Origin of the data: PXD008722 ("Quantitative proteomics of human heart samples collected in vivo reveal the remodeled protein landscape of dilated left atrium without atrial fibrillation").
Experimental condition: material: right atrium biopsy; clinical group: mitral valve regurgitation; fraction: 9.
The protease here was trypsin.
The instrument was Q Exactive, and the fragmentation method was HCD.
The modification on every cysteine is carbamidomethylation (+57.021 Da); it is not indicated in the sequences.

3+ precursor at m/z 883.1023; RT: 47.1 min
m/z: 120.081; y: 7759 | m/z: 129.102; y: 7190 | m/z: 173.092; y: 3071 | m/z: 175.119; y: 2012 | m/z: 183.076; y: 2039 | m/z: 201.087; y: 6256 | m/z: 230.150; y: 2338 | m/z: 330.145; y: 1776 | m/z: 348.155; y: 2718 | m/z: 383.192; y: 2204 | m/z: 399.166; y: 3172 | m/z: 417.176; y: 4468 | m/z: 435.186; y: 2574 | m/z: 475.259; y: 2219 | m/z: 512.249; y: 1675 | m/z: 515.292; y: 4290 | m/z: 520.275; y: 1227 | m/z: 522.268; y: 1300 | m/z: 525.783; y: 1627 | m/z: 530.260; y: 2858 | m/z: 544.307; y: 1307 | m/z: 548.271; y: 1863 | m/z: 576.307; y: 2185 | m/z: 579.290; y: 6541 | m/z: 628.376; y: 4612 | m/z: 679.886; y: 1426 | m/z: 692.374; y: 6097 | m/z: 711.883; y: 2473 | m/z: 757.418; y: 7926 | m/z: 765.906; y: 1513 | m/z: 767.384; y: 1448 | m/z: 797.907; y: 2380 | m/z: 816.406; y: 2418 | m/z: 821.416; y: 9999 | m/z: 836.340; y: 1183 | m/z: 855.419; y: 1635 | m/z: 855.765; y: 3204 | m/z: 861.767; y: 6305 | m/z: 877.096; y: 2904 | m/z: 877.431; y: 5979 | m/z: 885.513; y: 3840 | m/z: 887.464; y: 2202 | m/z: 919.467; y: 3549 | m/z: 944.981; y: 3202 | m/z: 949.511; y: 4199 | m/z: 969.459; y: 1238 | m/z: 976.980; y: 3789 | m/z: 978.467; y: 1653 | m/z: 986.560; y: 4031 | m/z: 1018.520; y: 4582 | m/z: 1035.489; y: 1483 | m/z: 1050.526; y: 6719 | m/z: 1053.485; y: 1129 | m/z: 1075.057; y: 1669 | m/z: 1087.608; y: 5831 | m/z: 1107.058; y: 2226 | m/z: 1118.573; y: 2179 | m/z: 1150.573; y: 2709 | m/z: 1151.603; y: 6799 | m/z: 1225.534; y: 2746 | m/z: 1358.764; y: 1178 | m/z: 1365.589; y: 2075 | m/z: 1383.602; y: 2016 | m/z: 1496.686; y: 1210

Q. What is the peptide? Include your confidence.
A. EAFSLFDKDGDGTITTKELGTVM[+15.9949]R 99%

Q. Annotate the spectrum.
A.
m/z 120.08: imm(F)
m/z 173.09: a2
m/z 175.12: y1
m/z 183.08: b2-H2O
m/z 201.09: b2
m/z 230.15: int. TK
m/z 330.15: b3-H2O
m/z 348.16: b3
m/z 417.18: b4-H2O
m/z 435.19: b4
m/z 475.26: y8(2+)
m/z 515.29: y5-CH4SO
m/z 520.28: a5
m/z 522.27: y4
m/z 525.78: y9(2+)
m/z 530.26: b5-H2O
m/z 544.31: y10-CH4SO(2+)
m/z 548.27: b5
m/z 576.31: y10(2+)
m/z 579.29: y5
m/z 628.38: y6-CH4SO
m/z 679.89: y13-CH4SO(2+)
m/z 692.37: y6
m/z 711.88: y13(2+)
m/z 757.42: y7-CH4SO
m/z 765.91: y15-CH4SO(2+)
m/z 767.38: y21(3+)
m/z 797.91: y15(2+)
m/z 816.41: y22(3+)
m/z 821.42: y7
m/z 855.42: y16(2+)
m/z 861.77: precursor-CH4SO(3+)
m/z 877.10: precursor-H2O(3+)
m/z 877.43: precursor-NH3(3+)
m/z 885.51: y8-CH4SO
m/z 887.46: y17-CH4SO(2+)
m/z 919.47: y17(2+)
m/z 944.98: y18-CH4SO(2+)
m/z 949.51: y8
m/z 969.46: b18-H2O(2+)
m/z 976.98: y18(2+)
m/z 978.47: b18(2+)
m/z 986.56: y9-CH4SO
m/z 1053.49: b9
m/z 1075.06: y20-CH4SO(2+)
m/z 1087.61: y10-CH4SO
m/z 1107.06: y20(2+)
m/z 1118.57: y21-CH4SO(2+)
m/z 1150.57: y21(2+)
m/z 1151.60: y10
m/z 1225.53: b11
m/z 1358.76: y13-CH4SO
m/z 1365.59: b13-H2O
m/z 1383.60: b13
m/z 1496.69: b14